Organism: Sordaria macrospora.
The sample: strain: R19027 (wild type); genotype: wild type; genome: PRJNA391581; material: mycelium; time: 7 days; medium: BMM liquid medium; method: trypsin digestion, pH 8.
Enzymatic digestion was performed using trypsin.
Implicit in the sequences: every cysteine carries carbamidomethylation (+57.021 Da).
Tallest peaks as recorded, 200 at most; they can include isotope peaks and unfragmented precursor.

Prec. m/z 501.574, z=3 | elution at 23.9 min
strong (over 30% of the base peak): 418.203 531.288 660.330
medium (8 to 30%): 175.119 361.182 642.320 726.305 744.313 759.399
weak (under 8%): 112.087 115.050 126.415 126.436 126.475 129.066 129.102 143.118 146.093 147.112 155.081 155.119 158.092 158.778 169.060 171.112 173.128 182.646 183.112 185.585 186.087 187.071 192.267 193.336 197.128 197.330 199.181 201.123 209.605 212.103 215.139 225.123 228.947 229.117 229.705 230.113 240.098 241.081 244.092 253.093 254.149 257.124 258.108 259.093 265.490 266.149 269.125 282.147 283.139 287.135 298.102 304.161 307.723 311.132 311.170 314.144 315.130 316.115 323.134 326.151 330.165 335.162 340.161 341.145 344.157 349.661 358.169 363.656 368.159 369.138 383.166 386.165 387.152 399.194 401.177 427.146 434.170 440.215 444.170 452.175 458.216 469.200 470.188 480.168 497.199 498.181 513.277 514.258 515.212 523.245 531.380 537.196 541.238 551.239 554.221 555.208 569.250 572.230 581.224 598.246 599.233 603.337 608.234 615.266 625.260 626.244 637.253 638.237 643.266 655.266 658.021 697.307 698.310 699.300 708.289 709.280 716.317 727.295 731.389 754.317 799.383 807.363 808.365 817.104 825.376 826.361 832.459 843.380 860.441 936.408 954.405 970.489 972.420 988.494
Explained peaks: 418.203 is y4 | 660.330 is y6 | 531.288 is y5 | 726.305 is b8-H2O | 759.399 is y7 | 642.320 is y6-H2O | 361.182 is y3 | 175.119 is y1 | 744.313 is b8 | 515.212 is b5 | 825.376 is b9-H2O | 173.128 is internal TV-CO | 257.124 is b3 | 401.177 is y4-NH3 | 643.266 is b7 | 229.117 is internal VE | 386.165 is b4 | 201.123 is internal TV | 954.405 is b10-H2O | 129.066 is b2 | 843.380 is b9 | 369.138 is b4-NH3 | 972.420 is b10 | 186.087 is internal GQ | 298.102 is internal EEG-H2O | 727.295 is b8-NH3 | 258.108 is internal QE | 625.260 is b7-H2O | 860.441 is y8 | 266.149 is y5++ | 497.199 is b5-H2O | 212.103 is internal GAT-H2O | 387.152 is internal QEE | 241.081 is internal EE-H2O | 572.230 is b6 | 626.244 is b7-NH3 | 514.258 is y5-NH3 | 158.092 is y1-NH3 | 498.181 is b5-NH3 | 358.169 is a4 | 304.161 is y2 | 826.361 is b9-NH3 | 315.130 is internal GQE | 209.605 is y4++ | 554.221 is b6-H2O | 555.208 is b6-NH3 | 344.157 is y3-NH3 | 244.092 is internal GGE | 115.050 is internal GG | 287.135 is y2-NH3 | 988.494 is y10 | 716.317 is a8 | 368.159 is b4-H2O | 316.115 is internal EEG | 259.093 is internal EE | 444.170 is internal GQEE | 187.071 is internal EG | 970.489 is y10-H2O | 240.098 is b3-NH3 | 171.112 is internal IG | 112.087 is Imm-R-NH3 | 513.277 is y5-H2O | 330.165 is internal TVE | 230.113 is internal GAT | 183.112 is internal TV-H2O | 143.118 is internal IG-CO | 169.060 is internal EG-H2O
Peptide candidates:
- AGQEEGATVEIGGER, 0.99
Monoisotopic mass: 1501.7009 Da; Intensity explained: 82%; Source protein: Aldehyde dehydrogenase (SMACR_08869, A0A8S8ZEQ2); Organism: Sordaria macrospora; Precursor neutral mass: 1501.700 Da; Order not shown by the fragments: A1-G2